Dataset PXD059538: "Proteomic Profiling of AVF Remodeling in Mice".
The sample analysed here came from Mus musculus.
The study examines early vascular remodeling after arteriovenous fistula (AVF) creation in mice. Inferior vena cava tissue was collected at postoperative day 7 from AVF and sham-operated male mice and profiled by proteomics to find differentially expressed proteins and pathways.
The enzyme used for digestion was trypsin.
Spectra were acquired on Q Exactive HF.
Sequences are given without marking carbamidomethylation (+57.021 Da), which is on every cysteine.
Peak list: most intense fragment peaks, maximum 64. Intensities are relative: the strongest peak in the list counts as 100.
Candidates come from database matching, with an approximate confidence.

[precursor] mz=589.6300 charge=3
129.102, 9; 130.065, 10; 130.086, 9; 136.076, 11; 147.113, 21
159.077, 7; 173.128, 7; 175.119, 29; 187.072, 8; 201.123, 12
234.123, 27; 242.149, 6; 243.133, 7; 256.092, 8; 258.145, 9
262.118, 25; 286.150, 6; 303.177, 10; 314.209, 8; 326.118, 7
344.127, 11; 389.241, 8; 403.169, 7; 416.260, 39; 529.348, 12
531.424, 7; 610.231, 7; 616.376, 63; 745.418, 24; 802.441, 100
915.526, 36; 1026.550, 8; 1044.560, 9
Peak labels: 175.119 y(1) | 303.177 y(2) | 416.260 y(3) | 529.348 y(4) | 616.376 y(5) | 745.418 y(6) | 802.441 y(7) | 915.526 y(8) | 1044.560 y(9) | 262.118 b(2) | 610.231 b(5) | 286.150 y(2)-NH3 | 1026.550 y(9)-H2O | 234.123 a(2) | 159.077 int. GE-CO | 173.128 int. SL-CO | 187.072 int. GE | 201.123 int. SL | 242.149 int. LQ | 243.133 int. LE | 314.209 int. SLL
Interpretation: NFSTCLELGESLLQR
Est. probability: 99%
Competing matches: none
Modified residues: only the fixed ones
Molecular formula: C75H123N21O26S
Intensity explained: 80%
Bonds covered: 11 of 14
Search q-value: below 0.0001
From protein: Spectrin beta chain, erythrocytic (Sptb, P15508)
Protein positions: 1949-1963
Neutral mass: 1765.868 Da